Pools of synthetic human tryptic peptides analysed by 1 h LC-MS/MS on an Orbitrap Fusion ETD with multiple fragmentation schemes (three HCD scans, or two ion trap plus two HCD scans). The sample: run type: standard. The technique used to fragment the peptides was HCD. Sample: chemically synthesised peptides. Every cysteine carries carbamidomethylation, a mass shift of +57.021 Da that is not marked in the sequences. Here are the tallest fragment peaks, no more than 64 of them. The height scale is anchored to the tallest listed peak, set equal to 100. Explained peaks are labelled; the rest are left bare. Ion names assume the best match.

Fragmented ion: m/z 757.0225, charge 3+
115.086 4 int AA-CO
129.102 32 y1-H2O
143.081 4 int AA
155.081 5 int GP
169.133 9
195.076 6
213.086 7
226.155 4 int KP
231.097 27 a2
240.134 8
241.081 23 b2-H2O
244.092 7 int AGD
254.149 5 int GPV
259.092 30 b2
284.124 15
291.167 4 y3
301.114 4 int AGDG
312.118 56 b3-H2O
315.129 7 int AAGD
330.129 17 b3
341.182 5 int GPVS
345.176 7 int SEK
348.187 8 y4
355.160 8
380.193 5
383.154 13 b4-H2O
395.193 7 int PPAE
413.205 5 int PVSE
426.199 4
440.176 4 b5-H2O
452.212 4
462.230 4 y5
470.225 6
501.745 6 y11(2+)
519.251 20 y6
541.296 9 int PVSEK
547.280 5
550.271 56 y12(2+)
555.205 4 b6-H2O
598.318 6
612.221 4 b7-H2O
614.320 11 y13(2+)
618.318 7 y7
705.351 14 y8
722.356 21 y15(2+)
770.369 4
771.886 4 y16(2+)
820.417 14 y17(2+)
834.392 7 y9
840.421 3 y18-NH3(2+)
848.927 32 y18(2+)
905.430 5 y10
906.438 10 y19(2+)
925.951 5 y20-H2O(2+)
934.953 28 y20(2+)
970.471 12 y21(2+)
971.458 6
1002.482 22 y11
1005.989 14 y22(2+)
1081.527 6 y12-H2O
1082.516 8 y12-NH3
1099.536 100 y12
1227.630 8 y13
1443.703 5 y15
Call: EEAAGDGPVSEKPPAESVGNGGSK (prob. 0.99)
Mass error: -2.2 ppm
Precursor neutral mass: 2268.046 Da
Residues whose order the peaks leave open: S10-E11, G22-K24